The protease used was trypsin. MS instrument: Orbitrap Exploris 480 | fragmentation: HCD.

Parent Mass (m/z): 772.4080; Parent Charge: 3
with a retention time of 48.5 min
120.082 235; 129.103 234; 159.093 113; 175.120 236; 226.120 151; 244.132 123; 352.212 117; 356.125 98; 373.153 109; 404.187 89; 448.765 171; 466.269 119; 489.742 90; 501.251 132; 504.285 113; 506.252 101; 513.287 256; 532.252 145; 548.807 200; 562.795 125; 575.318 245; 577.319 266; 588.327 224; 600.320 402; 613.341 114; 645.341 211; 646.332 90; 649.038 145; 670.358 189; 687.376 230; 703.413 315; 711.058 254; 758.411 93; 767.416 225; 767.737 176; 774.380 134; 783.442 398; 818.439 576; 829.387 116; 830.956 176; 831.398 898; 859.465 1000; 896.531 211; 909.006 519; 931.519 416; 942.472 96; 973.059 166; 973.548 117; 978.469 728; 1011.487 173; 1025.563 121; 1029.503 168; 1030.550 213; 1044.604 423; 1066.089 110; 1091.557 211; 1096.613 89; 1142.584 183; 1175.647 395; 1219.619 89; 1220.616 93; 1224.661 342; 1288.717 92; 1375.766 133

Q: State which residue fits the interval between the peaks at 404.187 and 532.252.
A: Peak-to-peak difference 128.065; matches glutamine (Q), residue mass 128.059.

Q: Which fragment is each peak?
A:
831.398  y7
978.469  y8
783.442  b7
1224.661  b12
577.319  b11²⁺
513.287  b9²⁺
175.120  y1
120.082  imm. F
1091.557  y9
645.341  y5
896.531  b8
548.807  b10²⁺
670.358  b6
448.765  b8²⁺
532.252  y4
774.380  y6
1025.563  b9
504.285  b9-H2O²⁺
1220.616  y11 M+1
489.742  y8²⁺
1096.613  b10
1219.619  y11
404.187  y3

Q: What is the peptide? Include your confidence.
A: VRADEVLLEAGALFGELQNDR
P(correct): 0.99
Another precursor seems to contribute: WADKVGGDISIMLLDKASLER, charge 3, m/z 773.08; its peaks: b3 373.153, b4 501.251, y5 575.318, b5 600.320, y6 703.413, y7 818.439, b8 829.387, b9 942.472, b10 1029.503, y10 1175.647, y12 1375.766